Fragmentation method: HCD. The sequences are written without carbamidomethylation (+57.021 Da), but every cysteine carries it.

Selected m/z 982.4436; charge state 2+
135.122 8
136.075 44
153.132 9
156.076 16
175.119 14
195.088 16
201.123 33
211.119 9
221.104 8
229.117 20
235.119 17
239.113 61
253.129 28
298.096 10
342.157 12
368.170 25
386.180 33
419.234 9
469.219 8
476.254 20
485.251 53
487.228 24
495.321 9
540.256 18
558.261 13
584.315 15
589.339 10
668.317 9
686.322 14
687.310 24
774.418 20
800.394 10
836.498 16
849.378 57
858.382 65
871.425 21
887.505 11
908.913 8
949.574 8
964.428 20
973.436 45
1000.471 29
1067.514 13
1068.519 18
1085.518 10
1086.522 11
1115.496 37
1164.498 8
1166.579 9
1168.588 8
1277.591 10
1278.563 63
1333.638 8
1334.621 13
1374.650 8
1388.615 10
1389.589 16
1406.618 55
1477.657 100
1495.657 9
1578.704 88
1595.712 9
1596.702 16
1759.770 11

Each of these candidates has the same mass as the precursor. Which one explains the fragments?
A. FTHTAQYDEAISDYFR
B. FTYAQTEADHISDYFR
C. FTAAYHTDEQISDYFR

Answer: A

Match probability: 0.99
Assignments: {"y1 +R": 175.119, "y3 +YF": 485.251, "y5 +SD": 687.310, "y6 +I": 800.394, "y7 +A": 871.425, "y8 +E": 1000.471, "y9 +D": 1115.496, "y10 +Y": 1278.563, "y11 +Q": 1406.618, "y12 +A": 1477.657, "y13 +T": 1578.704, "y14++ +H": 858.382, "y15++ +T": 908.913, "b3 +FTH": 386.180, "b4 +T": 487.228, "b5 +A": 558.261, "b6 +Q": 686.322, "b7 +Y": 849.378, "b8 +D": 964.428, "b10 +EA": 1164.498, "b11 +I": 1277.591, "y11-H2O": 1388.615, "y11-NH3": 1389.589, "b3-H2O": 368.170, "b4-H2O": 469.219, "b5-H2O": 540.256, "b6-H2O": 668.317, "p-H2O++": 973.436, "int(IS)": 201.123, "int(TH-CO)": 211.119, "int(TH-H2O)": 221.104, "int(TH)": 239.113, "Imm-Y": 136.075}